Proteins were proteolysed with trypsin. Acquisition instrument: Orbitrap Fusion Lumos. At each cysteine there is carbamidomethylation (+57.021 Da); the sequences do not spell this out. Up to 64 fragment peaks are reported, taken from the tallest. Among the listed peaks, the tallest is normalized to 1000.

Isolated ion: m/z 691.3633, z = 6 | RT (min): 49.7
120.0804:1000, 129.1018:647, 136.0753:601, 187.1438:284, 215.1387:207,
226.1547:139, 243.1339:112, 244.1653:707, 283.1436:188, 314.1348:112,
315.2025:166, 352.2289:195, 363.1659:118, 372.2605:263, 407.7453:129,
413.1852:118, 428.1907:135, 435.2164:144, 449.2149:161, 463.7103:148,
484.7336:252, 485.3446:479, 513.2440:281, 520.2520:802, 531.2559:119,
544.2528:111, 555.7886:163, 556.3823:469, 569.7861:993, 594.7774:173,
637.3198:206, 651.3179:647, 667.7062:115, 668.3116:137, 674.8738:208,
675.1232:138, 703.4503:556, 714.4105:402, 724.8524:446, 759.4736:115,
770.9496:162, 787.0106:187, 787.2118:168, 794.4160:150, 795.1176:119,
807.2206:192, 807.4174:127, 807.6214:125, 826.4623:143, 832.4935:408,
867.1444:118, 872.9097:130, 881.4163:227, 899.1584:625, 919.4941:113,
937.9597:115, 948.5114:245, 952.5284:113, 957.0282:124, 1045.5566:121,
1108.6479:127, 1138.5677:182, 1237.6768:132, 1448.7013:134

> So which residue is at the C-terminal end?
Lysine (K)

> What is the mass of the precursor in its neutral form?
Multiplying (m/z − 1.00728) by 6 gives a neutral mass of 4142.136 Da.

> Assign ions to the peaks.
m/z 244.1653: y2
m/z 372.2605: y3
m/z 485.3446: y4
m/z 556.3823: y5
m/z 703.4503: y6
m/z 352.2289: y6++
m/z 832.4935: y7
m/z 1108.6479: y9
m/z 1237.6768: y10
m/z 957.0282: y16++
m/z 899.1584: y23+++
m/z 215.1387: b2
m/z 449.2149: b8++
m/z 484.7336: b9++
m/z 520.2520: b10++
m/z 1138.5677: b11
m/z 569.7861: b11++
m/z 651.3179: b12++
m/z 1448.7013: b13
m/z 724.8524: b13++
m/z 881.4163: b16++
m/z 937.9597: b17++
m/z 129.1018: y1-H2O
m/z 226.1547: y2-H2O
m/z 407.7453: y7-H2O++
m/z 948.5114: y16-NH3++
m/z 187.1438: a2
m/z 243.1339: internal EL
m/z 314.1348: internal PSE
m/z 120.0804: imm(F)
m/z 136.0753: imm(Y)

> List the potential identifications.
ITGSHTYHAAVYFPSELLDKYVGDKIEYIEFAIKPK, very high, 99%

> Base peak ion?
m/z 120.0804: imm(F), the immonium ion of phenylalanine.

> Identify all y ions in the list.
y2, y3, y4, y5, y6, y7, y9, y10, y16 and y23.

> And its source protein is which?
Hemin-binding protein (CLI71_05845, A0A2A6EFX2), residues 71 to 106; number of other genes with the same peptide: 4.

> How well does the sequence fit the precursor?
Error -1.0 ppm vs. calculated m/z 691.3640.